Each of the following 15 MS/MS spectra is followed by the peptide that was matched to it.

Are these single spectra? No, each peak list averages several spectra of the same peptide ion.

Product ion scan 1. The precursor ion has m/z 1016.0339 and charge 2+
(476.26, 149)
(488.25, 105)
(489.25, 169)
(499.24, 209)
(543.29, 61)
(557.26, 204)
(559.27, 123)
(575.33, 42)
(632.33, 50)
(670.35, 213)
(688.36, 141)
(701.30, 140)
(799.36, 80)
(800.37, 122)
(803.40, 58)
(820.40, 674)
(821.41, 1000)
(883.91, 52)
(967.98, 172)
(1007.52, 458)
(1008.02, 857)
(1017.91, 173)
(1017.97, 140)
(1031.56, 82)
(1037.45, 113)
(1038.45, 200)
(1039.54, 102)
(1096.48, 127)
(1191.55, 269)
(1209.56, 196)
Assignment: AQAEVDSVLSNGAITVESLK
Certainty: strong, 90%
Explained intensity: 11%
Bond coverage: 6 of 19
Stretches of unproven order: A1-V5, D6-S7, L9-S10, N11-T15, E17-K20
Identified fragments: 476.26 (y4), 575.33 (y5), 1031.56 (y10), 499.24 (b5), 701.30 (b7), 800.37 (b8)

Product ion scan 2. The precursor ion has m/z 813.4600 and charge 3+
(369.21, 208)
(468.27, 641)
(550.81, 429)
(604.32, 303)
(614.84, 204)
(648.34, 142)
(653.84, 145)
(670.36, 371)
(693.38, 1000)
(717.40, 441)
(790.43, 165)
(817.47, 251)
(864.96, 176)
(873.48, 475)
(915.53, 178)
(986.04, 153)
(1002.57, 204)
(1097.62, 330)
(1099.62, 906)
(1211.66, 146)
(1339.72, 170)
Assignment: APTVVPQPPPINQPSVVISDALAK
Certainty: strong, 90%
Explained intensity: 78%
Bond coverage: 11 of 23
Stretches of unproven order: A1-V4, P6-Q7, P9-I11, S19-K24
Identified fragments: 604.32 (y6), 717.40 (y7), 915.53 (y9), 1002.57 (y10), 1099.62 (y11), 873.48 (y17²⁺), 986.04 (y19²⁺), 369.21 (b4), 468.27 (b5), 693.38 (b7), 790.43 (b8), 1097.62 (b11), 1211.66 (b12), 1339.72 (b13), 864.96 (y17-NH3²⁺)

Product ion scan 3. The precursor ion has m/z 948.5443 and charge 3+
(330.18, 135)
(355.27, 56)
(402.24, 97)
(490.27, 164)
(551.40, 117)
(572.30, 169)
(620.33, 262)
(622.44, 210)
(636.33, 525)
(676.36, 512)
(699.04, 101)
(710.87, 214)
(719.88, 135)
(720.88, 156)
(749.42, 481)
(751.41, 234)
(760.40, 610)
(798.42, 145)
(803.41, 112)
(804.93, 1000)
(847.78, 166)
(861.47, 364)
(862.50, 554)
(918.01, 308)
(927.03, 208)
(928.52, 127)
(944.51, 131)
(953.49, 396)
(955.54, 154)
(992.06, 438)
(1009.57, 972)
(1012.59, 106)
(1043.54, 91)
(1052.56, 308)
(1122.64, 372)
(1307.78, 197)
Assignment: APNLTQTQVVWISVAILFLLFSVQR
Certainty: strong, 90%
Explained intensity: 36%
Bond coverage: 8 of 24
Stretches of unproven order: A1-V9, W11-I16, F21-S22, V23-R25
Identified fragments: 402.24 (y3), 636.33 (y5), 749.42 (y6), 862.50 (y7), 1009.57 (y8), 1122.64 (y9), 953.49 (b9), 1052.56 (b10)

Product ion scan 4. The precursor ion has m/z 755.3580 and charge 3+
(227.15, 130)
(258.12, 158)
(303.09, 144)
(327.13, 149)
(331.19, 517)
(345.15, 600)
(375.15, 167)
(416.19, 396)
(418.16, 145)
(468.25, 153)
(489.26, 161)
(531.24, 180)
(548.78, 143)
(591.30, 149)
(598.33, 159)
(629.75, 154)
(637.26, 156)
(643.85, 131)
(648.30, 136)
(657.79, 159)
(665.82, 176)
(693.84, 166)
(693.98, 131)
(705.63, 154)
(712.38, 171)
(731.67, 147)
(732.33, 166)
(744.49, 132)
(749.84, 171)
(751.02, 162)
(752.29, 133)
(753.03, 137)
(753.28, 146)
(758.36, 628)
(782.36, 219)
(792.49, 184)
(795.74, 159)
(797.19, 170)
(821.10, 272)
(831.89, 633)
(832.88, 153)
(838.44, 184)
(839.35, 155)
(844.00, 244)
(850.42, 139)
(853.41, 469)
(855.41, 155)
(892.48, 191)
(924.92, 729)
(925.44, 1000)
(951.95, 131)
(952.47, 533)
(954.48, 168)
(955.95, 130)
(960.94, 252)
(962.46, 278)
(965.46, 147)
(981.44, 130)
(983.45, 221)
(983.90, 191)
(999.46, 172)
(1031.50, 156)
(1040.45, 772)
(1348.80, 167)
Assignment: AIC[Carbamidomethyl]AWFWDYVVAHAAGDPSK
Certainty: strong, 90%
Explained intensity: 48%
Bond coverage: 10 of 19
Stretches of unproven order: W7-V10, H13-D17, P18-K20
Identified fragments: 331.19 (y3), 782.36 (y8), 853.41 (y9), 952.47 (y10), 758.36 (y14²⁺), 831.89 (y15²⁺), 924.92 (y16²⁺), 1040.45 (y18²⁺), 693.98 (y18³⁺), 731.67 (y19³⁺), 345.15 (b3), 416.19 (b4), 749.84 (y14-NH3²⁺), 258.12 (internal-AW), 531.24 (internal-IC[Carbamidomethyl]AW), 925.44 (y16²⁺ M+1)

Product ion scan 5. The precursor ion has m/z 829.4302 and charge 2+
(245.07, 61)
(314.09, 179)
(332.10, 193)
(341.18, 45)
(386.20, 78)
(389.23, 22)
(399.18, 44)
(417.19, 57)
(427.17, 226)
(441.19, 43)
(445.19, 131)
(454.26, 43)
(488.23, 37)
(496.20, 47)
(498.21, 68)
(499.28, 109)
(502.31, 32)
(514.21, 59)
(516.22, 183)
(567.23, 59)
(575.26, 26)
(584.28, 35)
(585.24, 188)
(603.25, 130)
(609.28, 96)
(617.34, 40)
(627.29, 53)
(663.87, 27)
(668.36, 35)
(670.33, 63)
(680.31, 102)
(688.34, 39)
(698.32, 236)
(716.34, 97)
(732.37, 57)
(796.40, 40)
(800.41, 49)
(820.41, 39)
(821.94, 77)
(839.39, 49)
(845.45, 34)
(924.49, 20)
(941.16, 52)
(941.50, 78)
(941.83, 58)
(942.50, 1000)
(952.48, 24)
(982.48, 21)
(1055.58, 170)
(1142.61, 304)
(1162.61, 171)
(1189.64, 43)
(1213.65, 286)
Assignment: DESIASLPIDDLIEK
Certainty: very strong, 99%
Explained intensity: 72%
Bond coverage: 11 of 14
Stretches of unproven order: D1-E2, I13-K15
Identified fragments: 389.23 (y3), 502.31 (y4), 617.34 (y5), 732.37 (y6), 845.45 (y7), 942.50 (y8), 1055.58 (y9), 1142.61 (y10), 1213.65 (y11), 663.87 (y12²⁺), 245.07 (b2), 332.10 (b3), 445.19 (b4), 516.22 (b5), 603.25 (b6), 716.34 (b7), 924.49 (y8-H2O), 314.09 (b3-H2O), 427.17 (b4-H2O), 498.21 (b5-H2O), 585.24 (b6-H2O), 698.32 (b7-H2O), 417.19 (a4), 488.23 (a5), 575.26 (a6), 688.34 (a7), 820.41 (prec-H2O²⁺), 441.19 (internal-PIDD)

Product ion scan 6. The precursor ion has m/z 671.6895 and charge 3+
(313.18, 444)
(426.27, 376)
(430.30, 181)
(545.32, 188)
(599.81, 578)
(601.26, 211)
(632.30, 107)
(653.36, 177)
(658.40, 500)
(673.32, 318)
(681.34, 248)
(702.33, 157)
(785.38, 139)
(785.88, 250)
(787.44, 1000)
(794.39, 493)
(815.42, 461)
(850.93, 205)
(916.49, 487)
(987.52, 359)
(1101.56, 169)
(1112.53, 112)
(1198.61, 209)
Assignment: ALQLPEYPNAEELDAVLK
Certainty: very strong, 99%
Explained intensity: 88%
Bond coverage: 11 of 17
Stretches of unproven order: A1-Q3, P5-E6, A15-K18
Identified fragments: 430.30 (y4), 545.32 (y5), 658.40 (y6), 787.44 (y7), 916.49 (y8), 987.52 (y9), 1101.56 (y10), 1198.61 (y11), 599.81 (y11²⁺), 681.34 (y12²⁺), 794.39 (y14²⁺), 850.93 (y15²⁺), 313.18 (b3), 426.27 (b4), 815.42 (b7), 785.38 (y14-H2O²⁺), 785.88 (y14-NH3²⁺), 601.26 (internal-PEYPN)

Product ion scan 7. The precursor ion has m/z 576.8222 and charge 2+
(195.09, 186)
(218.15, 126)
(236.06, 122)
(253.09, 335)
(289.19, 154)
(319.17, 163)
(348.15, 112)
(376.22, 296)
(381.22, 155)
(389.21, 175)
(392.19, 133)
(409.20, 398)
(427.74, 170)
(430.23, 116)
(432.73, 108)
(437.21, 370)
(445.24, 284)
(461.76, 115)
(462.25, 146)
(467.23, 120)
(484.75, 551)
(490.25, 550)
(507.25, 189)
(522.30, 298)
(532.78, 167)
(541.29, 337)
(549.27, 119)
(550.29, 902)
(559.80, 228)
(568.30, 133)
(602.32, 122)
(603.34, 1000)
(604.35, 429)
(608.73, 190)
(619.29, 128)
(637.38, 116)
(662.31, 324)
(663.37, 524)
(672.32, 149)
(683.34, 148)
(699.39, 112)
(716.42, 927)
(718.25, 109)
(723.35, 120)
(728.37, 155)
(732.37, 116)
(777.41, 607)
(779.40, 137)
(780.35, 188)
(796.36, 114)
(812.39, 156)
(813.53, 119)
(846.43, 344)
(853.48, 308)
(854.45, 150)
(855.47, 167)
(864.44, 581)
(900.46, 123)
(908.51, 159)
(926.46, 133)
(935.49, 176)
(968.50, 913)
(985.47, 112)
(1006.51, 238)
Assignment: AIDHIINSAAK
Certainty: very strong, 99%
Explained intensity: 61%
Bond coverage: 10 of 10
Stretches of unproven order: none
Identified fragments: 218.15 (y2), 289.19 (y3), 376.22 (y4), 490.25 (y5), 603.34 (y6), 716.42 (y7), 853.48 (y8), 968.50 (y9), 484.75 (y9²⁺), 541.29 (y10²⁺), 437.21 (b4), 550.29 (b5), 663.37 (b6), 777.41 (b7), 389.21 (b7²⁺), 864.44 (b8), 432.73 (b8²⁺), 935.49 (b9), 1006.51 (b10), 699.39 (y7-NH3), 532.78 (y10-NH3²⁺), 846.43 (b8-H2O), 522.30 (a5), 568.30 (prec-NH3²⁺), 253.09 (internal-DH)

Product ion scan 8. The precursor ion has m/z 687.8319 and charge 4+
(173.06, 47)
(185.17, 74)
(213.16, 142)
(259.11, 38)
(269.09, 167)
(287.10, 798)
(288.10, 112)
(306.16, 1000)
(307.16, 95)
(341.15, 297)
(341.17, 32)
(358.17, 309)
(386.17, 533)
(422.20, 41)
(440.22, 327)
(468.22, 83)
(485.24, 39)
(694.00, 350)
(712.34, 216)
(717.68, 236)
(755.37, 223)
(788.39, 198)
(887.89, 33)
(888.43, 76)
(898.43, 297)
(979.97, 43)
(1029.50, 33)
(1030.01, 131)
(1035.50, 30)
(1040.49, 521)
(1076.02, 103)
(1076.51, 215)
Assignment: DGNVVLAPANPRDEHQHWYKDMR
Certainty: strong, 90%
Explained intensity: 84%
Bond coverage: 10 of 22
Stretches of unproven order: D1-G2, P8-Q16, Y19-D21, M22-R23
Identified fragments: 306.16 (y2), 712.34 (y5), 898.43 (y6), 1035.50 (y7), 1040.49 (y16²⁺), 694.00 (y16³⁺), 1076.02 (y17²⁺), 717.68 (y17³⁺), 755.37 (y18³⁺), 788.39 (y19³⁺), 173.06 (b2), 287.10 (b3), 386.17 (b4), 485.24 (b5), 269.09 (b3-H2O), 468.22 (b5-NH3), 259.11 (a3), 358.17 (a4), 185.17 (internal-VL-CO), 213.16 (internal-VL), 307.16 (y2 M+1), 1076.51 (y17²⁺ M+1)

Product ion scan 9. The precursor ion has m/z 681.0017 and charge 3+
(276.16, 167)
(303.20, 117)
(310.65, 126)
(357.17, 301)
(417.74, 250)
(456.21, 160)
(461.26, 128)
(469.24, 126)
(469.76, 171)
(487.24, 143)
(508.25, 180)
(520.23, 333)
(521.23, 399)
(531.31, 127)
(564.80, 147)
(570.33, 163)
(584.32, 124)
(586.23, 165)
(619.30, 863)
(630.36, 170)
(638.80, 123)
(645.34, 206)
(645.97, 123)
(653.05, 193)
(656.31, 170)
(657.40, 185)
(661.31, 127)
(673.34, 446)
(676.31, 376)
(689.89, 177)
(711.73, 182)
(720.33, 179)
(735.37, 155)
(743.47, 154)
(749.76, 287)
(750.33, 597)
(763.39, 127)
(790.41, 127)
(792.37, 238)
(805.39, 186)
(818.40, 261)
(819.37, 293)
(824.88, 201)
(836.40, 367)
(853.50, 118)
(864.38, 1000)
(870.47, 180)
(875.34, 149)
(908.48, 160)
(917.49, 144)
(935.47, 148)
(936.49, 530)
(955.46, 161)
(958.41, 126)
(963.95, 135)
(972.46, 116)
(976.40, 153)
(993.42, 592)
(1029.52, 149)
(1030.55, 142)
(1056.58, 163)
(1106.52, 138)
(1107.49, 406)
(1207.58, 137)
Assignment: ASSNTIVYVLENMVEDTR
Certainty: very strong, 99%
Explained intensity: 45%
Bond coverage: 9 of 17
Stretches of unproven order: A1-V7, E15-D16, T17-R18
Identified fragments: 276.16 (y2), 520.23 (y4), 619.30 (y5), 750.33 (y6), 864.38 (y7), 993.42 (y8), 1106.52 (y9), 673.34 (b7), 836.40 (b8), 935.47 (b9), 976.40 (y8-NH3), 676.31 (y11-NH3²⁺), 656.31 (b7-NH3), 818.40 (b8-H2O), 819.37 (b8-NH3), 1030.55 (b10-H2O), 645.34 (a7), 357.17 (internal-LEN)

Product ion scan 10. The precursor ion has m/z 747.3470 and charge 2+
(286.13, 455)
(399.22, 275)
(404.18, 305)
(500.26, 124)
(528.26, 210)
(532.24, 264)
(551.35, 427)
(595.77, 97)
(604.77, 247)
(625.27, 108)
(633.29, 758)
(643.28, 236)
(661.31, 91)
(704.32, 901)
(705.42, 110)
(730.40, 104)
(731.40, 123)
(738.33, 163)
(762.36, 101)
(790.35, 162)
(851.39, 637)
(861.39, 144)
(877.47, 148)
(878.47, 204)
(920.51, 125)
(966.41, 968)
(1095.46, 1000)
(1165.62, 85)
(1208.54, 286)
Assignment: DGLLEDFATQGGDR
Certainty: very strong, 99%
Explained intensity: 85%
Bond coverage: 9 of 13
Stretches of unproven order: D1-G2, G11-R14
Identified fragments: 404.18 (y4), 532.24 (y5), 633.29 (y6), 704.32 (y7), 851.39 (y8), 966.41 (y9), 1095.46 (y10), 1208.54 (y11), 604.77 (y11²⁺), 661.31 (y12²⁺), 286.13 (b3), 399.22 (b4), 528.26 (b5), 643.28 (b6), 790.35 (b7), 861.39 (b8), 595.77 (y11-H2O²⁺), 625.27 (b6-H2O), 500.26 (a5), 762.36 (a7), 738.33 (prec-H2O²⁺)

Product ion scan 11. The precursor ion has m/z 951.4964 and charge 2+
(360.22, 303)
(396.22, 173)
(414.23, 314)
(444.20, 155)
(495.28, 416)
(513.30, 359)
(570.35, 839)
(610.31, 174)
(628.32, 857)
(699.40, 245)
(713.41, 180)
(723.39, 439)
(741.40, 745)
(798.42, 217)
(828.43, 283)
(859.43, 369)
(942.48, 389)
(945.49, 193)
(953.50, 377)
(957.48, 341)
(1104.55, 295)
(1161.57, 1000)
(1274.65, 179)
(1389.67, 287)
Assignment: ALAGTVDIGFEEEPIGVGK
Certainty: very strong, 99%
Explained intensity: 94%
Bond coverage: 11 of 18
Stretches of unproven order: A1-L2, A3-T5, P14-I15, G16-K19
Identified fragments: 360.22 (y4), 570.35 (y6), 699.40 (y7), 828.43 (y8), 957.48 (y9), 1104.55 (y10), 1161.57 (y11), 1274.65 (y12), 1389.67 (y13), 859.43 (y17²⁺), 414.23 (b5), 513.30 (b6), 628.32 (b7), 741.40 (b8), 798.42 (b9), 945.49 (b10), 396.22 (b5-H2O), 495.28 (b6-H2O), 610.31 (b7-H2O), 723.39 (b8-H2O), 713.41 (a8), 942.48 (prec-H2O²⁺)

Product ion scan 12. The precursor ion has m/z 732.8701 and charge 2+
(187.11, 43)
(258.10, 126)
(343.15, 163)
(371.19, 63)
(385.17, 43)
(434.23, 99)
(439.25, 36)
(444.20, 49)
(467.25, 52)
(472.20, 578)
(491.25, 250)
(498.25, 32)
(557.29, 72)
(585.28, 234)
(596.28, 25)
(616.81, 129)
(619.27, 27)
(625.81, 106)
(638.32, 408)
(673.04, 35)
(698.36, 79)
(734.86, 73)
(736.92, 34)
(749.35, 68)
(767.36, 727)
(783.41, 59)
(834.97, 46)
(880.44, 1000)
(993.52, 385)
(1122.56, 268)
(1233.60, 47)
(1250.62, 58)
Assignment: DVQEIIEFGTTGR
Certainty: very strong, 99%
Explained intensity: 91%
Bond coverage: 8 of 12
Stretches of unproven order: D1-V2, T10-R13
Identified fragments: 434.23 (y4), 491.25 (y5), 638.32 (y6), 767.36 (y7), 880.44 (y8), 993.52 (y9), 1122.56 (y10), 1250.62 (y11), 625.81 (y11²⁺), 343.15 (b3), 472.20 (b4), 585.28 (b5), 698.36 (b6), 749.35 (y7-H2O), 616.81 (y11-H2O²⁺), 187.11 (a2), 444.20 (a4), 557.29 (a5), 258.10 (internal-QE), 371.19 (internal-QEI)

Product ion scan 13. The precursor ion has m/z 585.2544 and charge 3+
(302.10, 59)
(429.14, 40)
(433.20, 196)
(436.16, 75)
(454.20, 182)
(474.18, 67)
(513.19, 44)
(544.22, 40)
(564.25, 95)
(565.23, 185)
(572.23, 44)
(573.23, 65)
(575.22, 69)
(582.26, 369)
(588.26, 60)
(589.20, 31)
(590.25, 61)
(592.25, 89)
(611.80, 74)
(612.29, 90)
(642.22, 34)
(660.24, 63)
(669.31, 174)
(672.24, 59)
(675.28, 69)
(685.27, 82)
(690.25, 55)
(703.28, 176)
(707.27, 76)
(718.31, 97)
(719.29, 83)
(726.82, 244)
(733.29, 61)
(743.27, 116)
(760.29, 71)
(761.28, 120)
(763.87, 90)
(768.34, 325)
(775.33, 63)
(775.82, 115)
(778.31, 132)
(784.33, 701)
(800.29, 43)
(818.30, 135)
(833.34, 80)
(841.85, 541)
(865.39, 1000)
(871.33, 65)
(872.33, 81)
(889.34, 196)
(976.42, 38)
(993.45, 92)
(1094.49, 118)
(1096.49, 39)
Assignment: ADDDDKTQPWQC[Carbamidomethyl]FK
Certainty: very strong, 99%
Explained intensity: 78%
Bond coverage: 11 of 13
Stretches of unproven order: C12-K14
Identified fragments: 454.20 (y3), 582.26 (y4), 768.34 (y5), 865.39 (y6), 433.20 (y6²⁺), 993.45 (y7), 1094.49 (y8), 611.80 (y9²⁺), 669.31 (y10²⁺), 726.82 (y11²⁺), 784.33 (y12²⁺), 841.85 (y13²⁺), 302.10 (b3), 660.24 (b6), 761.28 (b7), 889.34 (b8), 564.25 (y4-H2O), 565.23 (y4-NH3), 976.42 (y7-NH3), 718.31 (y11-NH3²⁺), 775.33 (y12-H2O²⁺), 775.82 (y12-NH3²⁺), 833.34 (y13-NH3²⁺), 642.22 (b6-H2O), 743.27 (b7-H2O), 871.33 (b8-H2O), 436.16 (b8-H2O²⁺), 733.29 (a7), 474.18 (internal-DDDK), 719.29 (internal-PWQC[Carbamidomethyl]F), 612.29 (y9²⁺ M+1)

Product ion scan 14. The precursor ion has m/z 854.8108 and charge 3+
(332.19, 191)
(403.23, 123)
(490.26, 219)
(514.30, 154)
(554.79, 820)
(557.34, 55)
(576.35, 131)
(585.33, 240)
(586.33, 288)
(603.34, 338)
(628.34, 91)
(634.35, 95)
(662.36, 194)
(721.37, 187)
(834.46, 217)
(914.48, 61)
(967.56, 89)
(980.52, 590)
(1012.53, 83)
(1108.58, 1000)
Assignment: AFLASLPPAVSSLSLPPVDLSDLPR
Certainty: strong, 90%
Explained intensity: 71%
Bond coverage: 7 of 24
Stretches of unproven order: A1-L3, P7-V10, S11-L15, V18-R25
Identified fragments: 914.48 (y8), 1108.58 (y10), 554.79 (y10²⁺), 980.52 (y19²⁺), 332.19 (b3), 403.23 (b4), 490.26 (b5), 603.34 (b6), 967.56 (b10), 585.33 (b6-H2O)

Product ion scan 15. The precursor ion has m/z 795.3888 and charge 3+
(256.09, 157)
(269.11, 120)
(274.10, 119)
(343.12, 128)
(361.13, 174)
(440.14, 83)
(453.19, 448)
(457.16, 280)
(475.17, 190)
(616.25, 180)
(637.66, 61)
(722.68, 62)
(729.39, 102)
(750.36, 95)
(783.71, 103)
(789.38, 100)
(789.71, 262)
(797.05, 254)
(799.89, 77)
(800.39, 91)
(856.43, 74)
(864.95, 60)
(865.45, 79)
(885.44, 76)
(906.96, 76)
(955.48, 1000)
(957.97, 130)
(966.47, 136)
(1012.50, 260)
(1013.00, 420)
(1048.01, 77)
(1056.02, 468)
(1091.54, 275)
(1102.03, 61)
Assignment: DSASNPTIVVLHGGPHSVYPSSY
Certainty: very strong, 99%
Explained intensity: 83%
Bond coverage: 12 of 22
Stretches of unproven order: D1-S2, V10-V18, P20-S21
Identified fragments: 269.11 (y2), 453.19 (y4), 616.25 (y5), 750.36 (y14²⁺), 799.89 (y15²⁺), 856.43 (y16²⁺), 906.96 (y17²⁺), 955.48 (y18²⁺), 1012.50 (y19²⁺), 1056.02 (y20²⁺), 1091.54 (y21²⁺), 274.10 (b3), 361.13 (b4), 475.17 (b5), 966.47 (b19²⁺), 1102.03 (b22²⁺), 256.09 (b3-H2O), 343.12 (b4-H2O), 457.16 (b5-H2O), 789.38 (prec-H2O³⁺), 789.71 (prec-NH3³⁺), 800.39 (y15²⁺ M+1), 1013.00 (y19²⁺ M+1)

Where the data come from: The sample was taken from Zea mays. Frag. method: CID.